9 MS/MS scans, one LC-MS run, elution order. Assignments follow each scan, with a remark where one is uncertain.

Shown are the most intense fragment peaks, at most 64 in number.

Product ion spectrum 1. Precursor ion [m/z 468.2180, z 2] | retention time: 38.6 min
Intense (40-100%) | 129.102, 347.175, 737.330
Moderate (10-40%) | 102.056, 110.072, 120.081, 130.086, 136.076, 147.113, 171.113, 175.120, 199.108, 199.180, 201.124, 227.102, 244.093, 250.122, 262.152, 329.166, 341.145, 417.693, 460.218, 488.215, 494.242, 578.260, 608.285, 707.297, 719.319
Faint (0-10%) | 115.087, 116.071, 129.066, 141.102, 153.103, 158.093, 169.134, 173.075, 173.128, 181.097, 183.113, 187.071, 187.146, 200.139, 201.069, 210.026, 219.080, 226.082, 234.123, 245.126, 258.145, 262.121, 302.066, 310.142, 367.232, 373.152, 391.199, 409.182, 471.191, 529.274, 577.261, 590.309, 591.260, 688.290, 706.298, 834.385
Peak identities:
  102.056 Imm-E
  120.081 Imm-F
  129.102 y1-H2O
  130.086 y1-NH3
  147.113 y1
  171.113 a2
  173.075 internal PC-CO
  181.097 b2-H2O
  199.108 b2
  201.069 internal PC
  226.082 internal EN-H2O
  227.102 internal PE
  244.093 internal EN
  250.122 y2
  310.142 b3-H2O
  329.166 y3-H2O
  341.145 internal PEN
  347.175 y3
  409.182 y7-NH3 2+
  417.693 y7 2+
  488.215 internal PENF
  494.242 y4
  591.260 y5-NH3
  608.285 y5
  719.319 y6-H2O
  737.330 y6
  834.385 y7
First choice: TPENFPCK
Probability: 90%

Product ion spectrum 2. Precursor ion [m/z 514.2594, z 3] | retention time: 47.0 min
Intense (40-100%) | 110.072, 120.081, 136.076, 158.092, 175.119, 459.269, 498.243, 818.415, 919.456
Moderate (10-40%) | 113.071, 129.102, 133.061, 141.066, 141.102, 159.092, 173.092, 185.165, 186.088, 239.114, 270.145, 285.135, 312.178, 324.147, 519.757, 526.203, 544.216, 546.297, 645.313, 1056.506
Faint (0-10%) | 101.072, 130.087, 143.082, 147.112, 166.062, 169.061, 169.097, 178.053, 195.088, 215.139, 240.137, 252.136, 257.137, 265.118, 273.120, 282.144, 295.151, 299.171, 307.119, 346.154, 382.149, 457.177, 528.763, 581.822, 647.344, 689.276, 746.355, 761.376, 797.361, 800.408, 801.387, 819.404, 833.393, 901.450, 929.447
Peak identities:
  101.072 Imm-Q
  110.072 Imm-H
  158.092 a2
  159.092 Imm-W
  169.061 b2-NH3
  175.119 y1
  186.088 b2
  239.114 internal HT
  273.120 internal TGN
  282.144 b3-NH3
  299.171 b3
  324.147 internal WH
  459.269 y4
  498.243 b9 2+
  519.757 y10-H2O 2+
  528.763 y10 2+
  546.297 y5
  647.344 y6
  761.376 y7
  800.408 y8-H2O
  801.387 y8-NH3
  818.415 y8
  901.450 y9-H2O
  919.456 y9
  1056.506 y10
First choice: NALWHTGNTSGQVR
Probability: 99%
Likely co-fragmented peptide: HFDGSYSTFGEHR, 3+, precursor 513.89. Ions: b2 285.135, y2 312.178, b5 544.216, y5 645.313, y6 746.355, y7 833.393

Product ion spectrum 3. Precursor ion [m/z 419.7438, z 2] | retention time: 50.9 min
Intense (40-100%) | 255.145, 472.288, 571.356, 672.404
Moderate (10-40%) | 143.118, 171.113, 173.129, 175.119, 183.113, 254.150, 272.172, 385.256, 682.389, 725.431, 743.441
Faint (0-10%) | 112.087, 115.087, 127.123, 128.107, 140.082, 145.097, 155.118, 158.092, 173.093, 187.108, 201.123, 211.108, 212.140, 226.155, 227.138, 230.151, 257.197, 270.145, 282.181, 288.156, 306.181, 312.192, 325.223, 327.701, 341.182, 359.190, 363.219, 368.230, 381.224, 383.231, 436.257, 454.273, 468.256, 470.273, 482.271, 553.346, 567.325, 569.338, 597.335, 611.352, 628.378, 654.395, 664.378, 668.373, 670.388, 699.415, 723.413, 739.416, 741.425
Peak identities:
  112.087 Imm-R-NH3
  158.092 y1-NH3
  175.119 y1
  226.155 a3
  254.150 b3
  470.273 y4-H2O
  567.325 y5-H2O
  682.389 y6
  739.416 y7
First choice: VGPPELAR
Probability: 60%
Also possible: PATVPTPR [5%]
More than one peptide fits the precursor and some of the fragments.

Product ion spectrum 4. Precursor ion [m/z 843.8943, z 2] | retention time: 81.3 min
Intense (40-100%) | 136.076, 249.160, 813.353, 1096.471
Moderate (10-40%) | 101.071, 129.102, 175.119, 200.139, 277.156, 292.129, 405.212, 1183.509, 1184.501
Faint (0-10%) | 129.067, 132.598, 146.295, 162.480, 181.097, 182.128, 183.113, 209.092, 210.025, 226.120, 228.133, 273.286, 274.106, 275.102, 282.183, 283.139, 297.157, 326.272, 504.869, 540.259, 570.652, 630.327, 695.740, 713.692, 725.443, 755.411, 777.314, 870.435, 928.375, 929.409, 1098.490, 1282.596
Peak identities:
  101.071 Imm-Q
  136.076 Imm-Y
  175.119 y1
  200.139 internal QV-CO
  228.133 internal QV
  249.160 a2
  277.156 b2
  292.129 internal YQ
  405.212 b3
  540.259 y4
  813.353 y7
  928.375 y8
  1096.471 y10
  1183.509 y11
First choice: LYQVSPADSGEYVCR
Probability: 90%

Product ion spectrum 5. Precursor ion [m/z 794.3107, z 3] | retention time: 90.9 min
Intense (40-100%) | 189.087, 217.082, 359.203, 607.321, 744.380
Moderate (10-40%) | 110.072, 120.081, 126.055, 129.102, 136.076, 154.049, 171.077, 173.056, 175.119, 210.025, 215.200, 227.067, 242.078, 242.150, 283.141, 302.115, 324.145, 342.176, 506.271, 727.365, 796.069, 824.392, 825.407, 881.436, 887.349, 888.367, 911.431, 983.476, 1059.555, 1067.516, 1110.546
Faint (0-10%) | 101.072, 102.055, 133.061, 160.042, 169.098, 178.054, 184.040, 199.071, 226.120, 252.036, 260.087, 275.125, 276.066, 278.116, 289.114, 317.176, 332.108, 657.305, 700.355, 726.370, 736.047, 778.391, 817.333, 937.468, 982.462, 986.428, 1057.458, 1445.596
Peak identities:
  102.055 Imm-E
  110.072 Imm-H
  120.081 Imm-F
  173.056 internal DG
  175.119 y1
  189.087 a2
  199.071 b2-H2O
  217.082 b2
  242.078 internal DGS-H2O
  260.087 internal DGS
  275.125 internal HH
  276.066 internal DCG
  302.115 internal DW
  324.145 internal WH
  332.108 b3
  342.176 y3-NH3
  359.203 y3
  506.271 y4
  607.321 y5
  726.370 y6-H2O
  727.365 y6-NH3
  744.380 y6
  881.436 y7
  887.349 y15-NH3 2+
  1067.516 y8
First choice: SEDGSDCGDADFDWHHTFPSR
Probability: 90%

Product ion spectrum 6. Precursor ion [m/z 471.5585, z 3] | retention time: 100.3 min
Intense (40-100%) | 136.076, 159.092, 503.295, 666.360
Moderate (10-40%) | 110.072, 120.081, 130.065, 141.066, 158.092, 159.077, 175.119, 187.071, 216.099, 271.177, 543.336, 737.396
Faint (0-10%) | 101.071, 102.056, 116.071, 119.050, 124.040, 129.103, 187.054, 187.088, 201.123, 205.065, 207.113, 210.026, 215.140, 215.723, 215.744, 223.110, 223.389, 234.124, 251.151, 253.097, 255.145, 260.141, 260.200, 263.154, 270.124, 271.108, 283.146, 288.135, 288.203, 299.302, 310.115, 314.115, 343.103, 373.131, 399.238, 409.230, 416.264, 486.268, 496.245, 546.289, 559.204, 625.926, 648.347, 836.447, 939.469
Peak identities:
  101.071 Imm-Q
  102.056 Imm-E
  136.076 Imm-Y
  158.092 y1-NH3
  159.077 a2
  159.092 Imm-W
  175.119 y1
  187.054 internal TC-H2O
  187.071 b2
  205.065 internal TC
  216.099 internal SQ
  260.141 internal WT-CO
  270.124 internal WT-H2O
  271.177 y2-NH3
  288.135 internal WT
  288.203 y2
  399.238 y3-NH3
  416.264 y3
  486.268 y4-NH3
  503.295 y4
  648.347 y5-H2O
  666.360 y5
  737.396 y6
  939.469 y8
First choice: GEWTCVAYSQLR
Probability: 90%

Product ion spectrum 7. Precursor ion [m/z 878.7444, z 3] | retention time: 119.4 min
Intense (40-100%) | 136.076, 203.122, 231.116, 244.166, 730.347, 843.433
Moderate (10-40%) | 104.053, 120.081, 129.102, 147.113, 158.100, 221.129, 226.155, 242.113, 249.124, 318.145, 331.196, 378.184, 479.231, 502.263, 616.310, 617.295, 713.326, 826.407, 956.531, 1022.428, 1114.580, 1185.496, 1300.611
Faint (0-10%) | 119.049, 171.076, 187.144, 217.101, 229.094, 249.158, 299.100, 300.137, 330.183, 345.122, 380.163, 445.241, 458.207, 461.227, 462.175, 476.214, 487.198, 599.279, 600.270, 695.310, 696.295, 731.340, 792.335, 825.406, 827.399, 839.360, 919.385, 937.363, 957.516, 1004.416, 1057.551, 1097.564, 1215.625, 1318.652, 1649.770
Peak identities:
  104.053 Imm-M
  120.081 Imm-F
  129.102 y1-H2O
  136.076 Imm-Y
  147.113 y1
  203.122 a2
  217.101 internal IC
  221.129 internal FT-CO
  226.155 y2-H2O
  229.094 internal NN
  231.116 b2
  244.166 y2
  249.124 internal FT
  300.137 y6-NH3 2+
  331.196 y3
  378.184 b3
  380.163 internal YIC
  445.241 y4
  461.227 b4-H2O
  479.231 b4
  502.263 y5
  599.279 y6-NH3
  616.310 y6
  713.326 y7-NH3
  730.347 y7
  825.406 y8-H2O
  826.407 y8-NH3
  839.360 b8
  843.433 y8
  956.531 y9
  1022.428 b11-H2O
  1057.551 y10
  1097.564 y11-NH3
  1114.580 y11
  1185.496 b12-H2O
  1215.625 y12
  1300.611 y13-H2O
  1318.652 y13
First choice: MVFTSSADGGSYICTGTLLNNGNSPK
Probability: 90%

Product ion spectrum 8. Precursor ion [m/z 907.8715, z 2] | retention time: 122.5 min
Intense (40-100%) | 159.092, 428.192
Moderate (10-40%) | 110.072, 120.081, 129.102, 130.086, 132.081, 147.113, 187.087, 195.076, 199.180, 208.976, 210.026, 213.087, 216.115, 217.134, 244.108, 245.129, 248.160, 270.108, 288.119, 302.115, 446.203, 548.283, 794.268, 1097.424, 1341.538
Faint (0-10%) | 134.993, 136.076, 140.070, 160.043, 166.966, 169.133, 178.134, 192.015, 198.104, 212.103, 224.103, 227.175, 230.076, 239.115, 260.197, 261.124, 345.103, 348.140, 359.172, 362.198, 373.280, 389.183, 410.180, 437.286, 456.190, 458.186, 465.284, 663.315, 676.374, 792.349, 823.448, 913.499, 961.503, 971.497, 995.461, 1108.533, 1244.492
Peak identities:
  120.081 Imm-F
  129.102 y1-H2O
  130.086 y1-NH3
  147.113 y1
  159.092 Imm-W
  213.087 b2-H2O
  248.160 y2
  270.108 b3-H2O
  288.119 b3
  348.140 internal PFC
  362.198 y3
  456.190 b4-H2O
  548.283 y4
  663.315 y5
  792.349 y6
  1097.424 y9
  1244.492 y10
  1341.538 y11
First choice: ETGWPFCSDEDWNTK
Probability: 90%

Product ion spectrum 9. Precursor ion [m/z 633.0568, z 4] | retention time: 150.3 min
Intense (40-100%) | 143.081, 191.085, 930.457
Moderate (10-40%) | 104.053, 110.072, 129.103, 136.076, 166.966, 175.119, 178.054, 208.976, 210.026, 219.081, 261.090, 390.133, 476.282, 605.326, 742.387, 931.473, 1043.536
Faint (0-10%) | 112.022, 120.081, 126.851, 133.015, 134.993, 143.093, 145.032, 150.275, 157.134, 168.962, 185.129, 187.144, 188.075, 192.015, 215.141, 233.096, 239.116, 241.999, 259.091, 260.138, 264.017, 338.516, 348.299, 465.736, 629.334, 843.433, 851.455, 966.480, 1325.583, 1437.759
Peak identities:
  104.053 Imm-M
  110.072 Imm-H
  136.076 Imm-Y
  175.119 y1
  187.144 internal TL-CO
  191.085 a2
  215.141 internal TL
  219.081 b2
  233.096 internal ME-CO
  239.116 internal TH
  259.091 internal EE
  261.090 internal ME
  390.133 internal MEE
  465.736 y8 2+
  476.282 y4
  605.326 y5
  629.334 y11 2+
  742.387 y6
  843.433 y7
  930.457 y8
  1043.536 y9
First choice: SMMEEIMKYETLISTHESTIR
Probability: 90%

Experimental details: Enzyme: trypsin. Instrument of acquisition: Q Exactive HF.